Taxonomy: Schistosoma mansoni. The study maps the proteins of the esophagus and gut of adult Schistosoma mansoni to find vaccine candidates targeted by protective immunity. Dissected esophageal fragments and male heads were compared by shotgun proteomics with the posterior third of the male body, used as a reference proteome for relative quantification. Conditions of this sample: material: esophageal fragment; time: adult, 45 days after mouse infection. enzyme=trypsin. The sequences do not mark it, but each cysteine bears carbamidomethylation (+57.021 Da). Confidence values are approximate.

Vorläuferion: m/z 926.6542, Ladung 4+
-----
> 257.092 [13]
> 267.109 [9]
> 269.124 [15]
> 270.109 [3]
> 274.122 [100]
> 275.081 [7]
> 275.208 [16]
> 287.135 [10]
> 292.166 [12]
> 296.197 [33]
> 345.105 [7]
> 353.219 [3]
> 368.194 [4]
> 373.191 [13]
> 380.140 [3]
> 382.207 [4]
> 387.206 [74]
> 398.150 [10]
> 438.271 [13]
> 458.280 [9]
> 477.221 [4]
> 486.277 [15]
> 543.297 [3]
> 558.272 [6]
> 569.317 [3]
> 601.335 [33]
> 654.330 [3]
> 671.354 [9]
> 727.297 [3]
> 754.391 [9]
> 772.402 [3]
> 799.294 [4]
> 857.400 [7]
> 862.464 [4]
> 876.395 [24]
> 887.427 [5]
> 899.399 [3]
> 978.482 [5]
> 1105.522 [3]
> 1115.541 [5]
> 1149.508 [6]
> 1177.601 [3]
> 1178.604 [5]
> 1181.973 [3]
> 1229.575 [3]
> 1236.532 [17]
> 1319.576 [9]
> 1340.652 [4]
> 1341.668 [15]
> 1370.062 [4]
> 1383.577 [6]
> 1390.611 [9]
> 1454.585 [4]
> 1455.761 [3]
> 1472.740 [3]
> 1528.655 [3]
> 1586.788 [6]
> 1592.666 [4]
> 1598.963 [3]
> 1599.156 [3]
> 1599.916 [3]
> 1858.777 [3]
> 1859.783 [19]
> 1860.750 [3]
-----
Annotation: 275.208 = y2, 438.271 = y3, 601.335 = y4, 876.395 = y6, 1149.508 = y8, 1236.532 = y9, 1383.577 = y10, 1859.783 = y15, 274.122 = b2, 387.206 = b3, 486.277 = b4, 543.297 = b5, 671.354 = b6, 772.402 = b7, 1115.541 = b10, 1229.575 = b11, 1319.576 = y10-CH4SO, 1390.611 = y11-CH4SO, 654.330 = b6-NH3, 754.391 = b7-H2O, 458.280 = a4, 269.124 = int NPG, 275.081 = int NC, 287.135 = int GQT, 292.166 = int YK, 345.105 = int DDN, 373.191 = int CLV, 477.221 = int PGNHA
Call: LCLVGQTIDDNLNNCNPGNHAM(+15.99)SCICDYYKK
ID confidence: 99%
Chemical formula: C152H239N45O53S5 | Calculated mass: 3702.5993 Da | Cleavages seen: 16 of 30 | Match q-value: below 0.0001 | Species: Schistosoma mansoni | Measured neutral mass: 3702.588 Da | Stretches of unproven order: L1-C2, I8-D10, L12-N16, P17-A21, C24-I25, C26-D27